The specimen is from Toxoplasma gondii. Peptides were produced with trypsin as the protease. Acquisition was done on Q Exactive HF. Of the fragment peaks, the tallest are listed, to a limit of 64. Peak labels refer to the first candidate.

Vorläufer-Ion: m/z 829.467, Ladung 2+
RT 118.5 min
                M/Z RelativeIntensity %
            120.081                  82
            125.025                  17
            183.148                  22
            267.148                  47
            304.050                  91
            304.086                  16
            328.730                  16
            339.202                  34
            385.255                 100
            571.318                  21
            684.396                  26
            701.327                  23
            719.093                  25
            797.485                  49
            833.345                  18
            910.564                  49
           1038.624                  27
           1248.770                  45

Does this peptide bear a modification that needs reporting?
No, none.

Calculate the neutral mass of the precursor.
A neutral mass of 1656.919 Da follows from (m/z − 1.00728) × 2.

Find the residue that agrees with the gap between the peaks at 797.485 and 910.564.
Measured gap 113.079 versus residue mass 113.084: a match to leucine or isoleucine (L/I).

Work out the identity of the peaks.
120.081 = F immonium, 267.148 = a(2), 339.202 = PLQ internal, 385.255 = y(3), 571.318 = y(5), 684.396 = y(6), 797.485 = y(7), 910.564 = y(8), 1038.624 = y(9), 1248.770 = y(11)

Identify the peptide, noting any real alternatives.
- FFDPLQLLIADPIR (prob. 99%)

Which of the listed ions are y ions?
y3, y5, y6, y7, y8, y9 and y11.

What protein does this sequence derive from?
PHD-finger domain-containing protein (TGME49_224260, S8EU48), residues 4959 to 4972.

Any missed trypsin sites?
No.

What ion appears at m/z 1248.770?
The peak at m/z 1248.770 is assigned to y(11), which represents the last 11 residues (PLQLLIADPIR), charge 1+.